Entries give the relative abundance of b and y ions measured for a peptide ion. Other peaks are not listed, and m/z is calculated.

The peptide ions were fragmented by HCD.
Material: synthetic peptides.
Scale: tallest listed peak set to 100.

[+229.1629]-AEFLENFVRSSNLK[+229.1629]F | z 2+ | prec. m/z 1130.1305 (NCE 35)
301.207:50 [b1] 430.250:100 [b2] 523.344:49 [y2] 577.318:57 [b3]
636.428:21 [y3] 690.402:47 [b4] 720.912:49 [y10++] 812.420:16 [b12++]
819.445:52 [b5] 837.503:16 [y5] 915.509:33 [y13++] 924.535:41 [y6]
933.488:39 [b6] 1047.591:79 [b14++] 1179.625:20 [b8] 1335.726:16 [b9]
1440.816:33 [y10]

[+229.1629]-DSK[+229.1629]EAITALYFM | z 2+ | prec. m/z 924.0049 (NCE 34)
150.058:2 [y1] 297.127:10 [y2] 345.197:4 [b1] 551.829:20 [b6++]
602.353:45 [b7++] 637.871:100 [b8++] 694.414:63 [b9++] 775.945:17 [b10++]
849.479:3 [b11++] 918.530:2 [b4] 989.567:3 [b5] 1102.651:3 [b6]
1203.698:2 [b7] 1274.736:3 [b8] 1387.820:3 [b9]

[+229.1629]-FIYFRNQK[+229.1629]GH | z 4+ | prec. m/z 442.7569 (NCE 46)
156.077:100 [y1] 213.098:21 [y2] 377.239:83 [b1] 406.732:1 [y5++]
478.781:5 [b5++] 484.783:1 [y6++] 490.323:36 [b2] 535.803:2 [b6++]
558.317:2 [y7++] 570.356:2 [y3] 599.832:1 [b7++] 639.849:2 [y8++]
653.386:14 [b3] 800.454:3 [b4] 812.458:1 [y5] 1198.657:2 [b7]

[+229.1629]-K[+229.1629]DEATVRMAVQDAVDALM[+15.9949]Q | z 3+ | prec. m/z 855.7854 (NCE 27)
147.076:30 [y1] 294.112:85 [y2] 351.731:7 [b2++] 407.196:15 [y3]
478.233:5 [y4] 593.260:7 [y5] 702.455:2 [b2] 730.918:5 [b9++]
780.453:12 [b10++] 844.482:12 [b11++] 901.995:23 [b12++] 937.514:20 [b13++]
987.048:50 [b14++] 1044.562:48 [b15++] 1080.080:70 [b16++] 1136.622:100 [b17++]
1210.140:30 [b18++]

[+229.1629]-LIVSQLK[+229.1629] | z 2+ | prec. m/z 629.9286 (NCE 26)
343.254:81 [b1] 376.276:48 [y1] 456.338:89 [b2] 489.360:28 [y2]
555.407:64 [b3] 617.418:19 [y3] 642.439:19 [b4] 704.450:83 [y4]
770.497:23 [b5] 803.519:92 [y5] 883.581:30 [b6] 916.603:100 [y6]

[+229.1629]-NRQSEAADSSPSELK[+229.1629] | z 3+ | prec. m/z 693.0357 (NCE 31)
250.661:3 [b2++] 314.690:1 [b3++] 358.206:1 [b4++] 376.276:30 [y1]
401.747:38 [y5++] 422.727:10 [b5++] 445.263:6 [y6++] 458.246:6 [b6++]
489.360:21 [y2] 493.764:7 [b7++] 551.278:100 [b8++] 594.794:24 [b9++]
617.330:1 [y10++] 618.402:11 [y3] 638.310:58 [b10++] 686.836:4 [b11++]
705.434:21 [y4] 730.352:8 [b12++] 794.874:18 [b13++] 802.487:54 [y5]
851.416:7 [b14++] 889.519:8 [y6] 915.485:3 [b6] 976.551:38 [y7]
986.522:3 [b7] 1091.578:6 [y8] 1101.549:8 [b8] 1162.615:1 [y9]
1188.581:4 [b9] 1233.652:3 [y10] 1275.613:15 [b10]

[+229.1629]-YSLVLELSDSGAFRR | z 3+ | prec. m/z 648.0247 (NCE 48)
166.114:1 [y2++] 175.119:67 [y1] 239.648:2 [y3++] 275.166:2 [y4++]
303.677:3 [y5++] 331.220:3 [y2] 347.193:33 [y6++] 393.234:31 [b1]
404.707:1 [y7++] 448.223:2 [y8++] 480.266:82 [b2] 504.765:3 [y9++]
593.350:100 [b3] 606.347:2 [y5] 675.362:2 [y12++] 692.418:63 [b4]
805.502:14 [b5] 895.438:2 [y8] 934.545:6 [b6]

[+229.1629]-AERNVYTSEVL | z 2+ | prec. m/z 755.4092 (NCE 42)
132.102:33 [y1] 231.170:41 [y2] 301.207:27 [b1] 400.235:32 [b5++]
430.250:35 [b2] 481.766:41 [b6++] 532.290:47 [b7++] 575.806:73 [b8++]
586.351:15 [b3] 640.328:100 [b9++] 689.862:7 [b10++] 700.394:14 [b4]
799.462:13 [b5] 962.526:8 [b6] 1063.573:9 [b7] 1080.568:8 [y9]
1150.605:9 [b8] 1209.611:3 [y10] 1279.648:20 [b9]

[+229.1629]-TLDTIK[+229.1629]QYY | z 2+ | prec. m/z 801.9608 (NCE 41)
182.081:2 [y1] 331.218:35 [b1] 345.145:1 [y2] 444.302:15 [b2]
559.329:100 [b3] 565.863:17 [b6++] 629.892:11 [b7++] 660.377:56 [b4]
711.424:4 [b8++] 773.461:26 [b5] 830.461:26 [y4] 943.545:6 [y5]
1044.593:12 [y6] 1159.620:5 [y7] 1272.704:4 [y8]

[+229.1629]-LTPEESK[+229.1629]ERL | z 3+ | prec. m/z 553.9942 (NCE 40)
132.102:9 [y1] 288.203:28 [y2] 343.254:70 [b1] 431.271:22 [y5++]
444.302:100 [b2] 495.793:25 [y6++] 608.840:47 [y8++] 622.369:18 [b7++]
659.364:29 [y9++] 670.397:44 [b4] 686.890:25 [b8++] 799.440:17 [b5]
1216.673:19 [y8]

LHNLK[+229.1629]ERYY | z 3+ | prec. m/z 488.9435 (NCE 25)
182.081:4 [y1] 251.150:27 [b2] 365.193:2 [b3] 494.277:4 [y5++]
550.819:11 [y6++] 607.840:100 [y7++] 676.370:9 [y8++]

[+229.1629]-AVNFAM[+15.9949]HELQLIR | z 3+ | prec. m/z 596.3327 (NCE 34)
175.119:41 [y1] 288.203:11 [y2] 301.207:11 [b1] 400.276:15 [b2]
401.287:22 [y3] 454.769:70 [y7++] 508.763:11 [b7++] 514.319:100 [b3]
528.287:11 [y8++] 529.346:33 [y4] 573.284:22 [b8++] 629.826:7 [b9++]
642.430:89 [y5] 661.387:81 [b4] 693.856:15 [b10++] 694.361:19 [y11++]
732.424:74 [b5] 771.472:85 [y6] 879.460:26 [b6] 908.531:52 [y7]
1055.567:4 [y8]

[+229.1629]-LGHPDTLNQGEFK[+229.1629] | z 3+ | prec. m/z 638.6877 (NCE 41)
269.171:12 [b3++] 317.697:2 [b4++] 343.254:15 [b1] 375.211:74 [b5++]
376.276:35 [y1] 400.276:44 [b2] 425.735:18 [b6++] 482.277:3 [b7++]
523.344:38 [y2] 537.335:100 [b3] 539.298:5 [b8++] 634.387:5 [b4]
652.387:10 [y3] 709.408:35 [y4] 749.414:11 [b5] 837.467:8 [y5]
850.462:3 [b6] 951.510:8 [y6] 963.546:2 [b7] 1064.594:2 [y7]
1077.589:2 [b8]

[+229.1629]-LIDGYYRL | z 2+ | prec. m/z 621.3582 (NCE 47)
132.102:5 [y1] 288.203:13 [y2] 343.254:100 [b1] 451.266:5 [y3]
456.338:32 [b2] 571.365:90 [b3] 628.387:97 [b4] 671.351:68 [y5]
786.378:19 [y6] 791.450:25 [b5] 899.462:11 [y7]